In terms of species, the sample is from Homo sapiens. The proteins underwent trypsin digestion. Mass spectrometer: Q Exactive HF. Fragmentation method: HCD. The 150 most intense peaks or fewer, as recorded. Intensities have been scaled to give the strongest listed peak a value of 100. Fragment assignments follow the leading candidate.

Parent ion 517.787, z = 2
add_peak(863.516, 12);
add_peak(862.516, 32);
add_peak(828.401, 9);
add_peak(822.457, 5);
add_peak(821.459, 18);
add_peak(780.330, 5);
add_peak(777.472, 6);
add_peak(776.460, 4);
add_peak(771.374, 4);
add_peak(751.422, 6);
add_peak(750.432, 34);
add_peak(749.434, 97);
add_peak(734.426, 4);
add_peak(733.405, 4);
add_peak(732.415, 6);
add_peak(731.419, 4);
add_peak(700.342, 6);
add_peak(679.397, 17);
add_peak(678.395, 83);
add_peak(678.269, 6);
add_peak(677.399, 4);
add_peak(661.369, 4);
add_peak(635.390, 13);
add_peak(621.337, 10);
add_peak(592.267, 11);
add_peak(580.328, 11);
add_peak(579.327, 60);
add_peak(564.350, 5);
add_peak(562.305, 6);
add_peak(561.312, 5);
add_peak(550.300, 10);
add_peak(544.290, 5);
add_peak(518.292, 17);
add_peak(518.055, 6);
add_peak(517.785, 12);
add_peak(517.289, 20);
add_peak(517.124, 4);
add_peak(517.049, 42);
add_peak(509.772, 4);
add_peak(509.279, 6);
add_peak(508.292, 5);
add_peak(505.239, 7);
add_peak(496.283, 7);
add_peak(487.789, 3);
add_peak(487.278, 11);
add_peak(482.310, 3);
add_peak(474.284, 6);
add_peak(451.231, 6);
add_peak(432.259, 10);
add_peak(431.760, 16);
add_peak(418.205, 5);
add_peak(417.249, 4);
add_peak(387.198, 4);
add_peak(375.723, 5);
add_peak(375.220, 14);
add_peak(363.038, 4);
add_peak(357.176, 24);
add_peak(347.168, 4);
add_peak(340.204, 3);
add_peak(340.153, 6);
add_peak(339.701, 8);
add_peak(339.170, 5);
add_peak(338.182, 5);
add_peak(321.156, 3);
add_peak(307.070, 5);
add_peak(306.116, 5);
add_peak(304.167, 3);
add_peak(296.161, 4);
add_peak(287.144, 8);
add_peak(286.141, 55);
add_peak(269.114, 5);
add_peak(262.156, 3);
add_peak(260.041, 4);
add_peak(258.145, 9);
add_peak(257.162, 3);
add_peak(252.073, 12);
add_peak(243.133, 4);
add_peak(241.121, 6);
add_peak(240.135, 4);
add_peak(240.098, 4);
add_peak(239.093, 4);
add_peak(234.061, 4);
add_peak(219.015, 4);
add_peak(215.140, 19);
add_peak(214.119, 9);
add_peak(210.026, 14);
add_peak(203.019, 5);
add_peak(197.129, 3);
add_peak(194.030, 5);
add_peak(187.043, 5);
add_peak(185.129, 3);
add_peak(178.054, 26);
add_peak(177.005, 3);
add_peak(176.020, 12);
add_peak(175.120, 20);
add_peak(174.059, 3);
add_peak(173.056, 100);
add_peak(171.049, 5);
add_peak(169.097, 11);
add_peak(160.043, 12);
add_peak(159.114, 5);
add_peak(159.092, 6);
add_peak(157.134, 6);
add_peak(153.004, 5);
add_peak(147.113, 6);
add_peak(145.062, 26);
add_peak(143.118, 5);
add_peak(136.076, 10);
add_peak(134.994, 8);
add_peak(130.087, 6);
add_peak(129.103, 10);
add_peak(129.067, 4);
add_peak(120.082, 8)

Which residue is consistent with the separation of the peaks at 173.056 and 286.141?
The interval measures 113.085 and matches leucine or isoleucine (L/I), residue mass 113.084.

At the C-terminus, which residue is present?
K, that is, lysine.

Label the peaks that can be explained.
- y1, 147.113
- y4, 579.327
- y5, 678.395
- y5^2, 339.701
- y6, 749.434
- y6^2, 375.220
- y7, 862.516
- y7^2, 431.760
- b1, 173.056
- b2, 286.141
- b3, 357.176
- y1-H2O, 129.103
- y1-NH3, 130.087
- y4-H2O, 561.312
- y4-NH3, 562.305
- y5-NH3, 661.369
- y6-H2O, 731.419
- b3-H2O, 339.170
- a1, 145.062
- a2, 258.145
- prec^2, 517.785
- internal-LA-CO, 157.134
- internal-LA, 185.129
- internal-AVFR, 474.284
- imm(F), 120.082
- b1 isotope, 174.059
- b2 isotope, 287.144
- y5^2 isotope, 340.204
- y6^2 isotope, 375.723
- y7^2 isotope, 432.259
- y4 isotope, 580.328
- y5 isotope, 679.397
- y6 isotope, 750.432
- y7 isotope, 863.516

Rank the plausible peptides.
[Carbamyl]-ELAVFREK - probable, 90%

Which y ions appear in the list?
y1, y4, y5, y6 and y7.